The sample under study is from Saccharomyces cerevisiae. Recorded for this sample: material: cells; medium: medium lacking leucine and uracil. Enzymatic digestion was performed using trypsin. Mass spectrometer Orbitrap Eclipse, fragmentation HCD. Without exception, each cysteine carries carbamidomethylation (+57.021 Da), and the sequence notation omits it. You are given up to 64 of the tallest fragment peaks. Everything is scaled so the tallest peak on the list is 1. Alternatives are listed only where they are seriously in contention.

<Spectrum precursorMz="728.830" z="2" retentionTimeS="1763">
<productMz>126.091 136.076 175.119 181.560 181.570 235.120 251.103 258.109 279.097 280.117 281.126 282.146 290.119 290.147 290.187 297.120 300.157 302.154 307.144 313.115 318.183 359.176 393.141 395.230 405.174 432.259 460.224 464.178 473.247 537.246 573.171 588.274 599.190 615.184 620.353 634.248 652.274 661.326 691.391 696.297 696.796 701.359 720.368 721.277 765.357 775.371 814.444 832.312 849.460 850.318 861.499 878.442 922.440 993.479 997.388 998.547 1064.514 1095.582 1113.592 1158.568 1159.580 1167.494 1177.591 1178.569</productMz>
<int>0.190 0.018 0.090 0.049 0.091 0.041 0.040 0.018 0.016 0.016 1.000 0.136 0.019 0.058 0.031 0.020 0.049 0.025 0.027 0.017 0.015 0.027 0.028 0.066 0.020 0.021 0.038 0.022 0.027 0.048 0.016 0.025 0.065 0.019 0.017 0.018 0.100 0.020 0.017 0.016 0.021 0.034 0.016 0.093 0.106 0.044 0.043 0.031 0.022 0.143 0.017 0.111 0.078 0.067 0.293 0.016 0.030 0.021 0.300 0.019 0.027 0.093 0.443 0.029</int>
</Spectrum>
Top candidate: DYNAAFNNDSK(ac)R
Posterior probability: 0.90
Modifications: acetylation on K11
Molecular formula: C61H89N19O23
Monoisotopic mass: 1455.6379 Da
Matched intensity: 14%
Backbone bonds with an ion: 8 of 11
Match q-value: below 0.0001
Measured neutral mass: 1455.645 Da
Residues whose order the peaks leave open: D1-Y2, N8-D9, S10-K11
Peaks accounted for: [(175.119, "y1"), (432.259, "y3"), (661.326, "y5"), (775.371, "y6"), (922.440, "y7"), (993.479, "y8"), (1064.514, "y9"), (279.097, "b2"), (393.141, "b3"), (464.178, "b4"), (251.103, "a2"), (126.091, "K(ac)-NH3 immonium"), (136.076, "Y immonium")]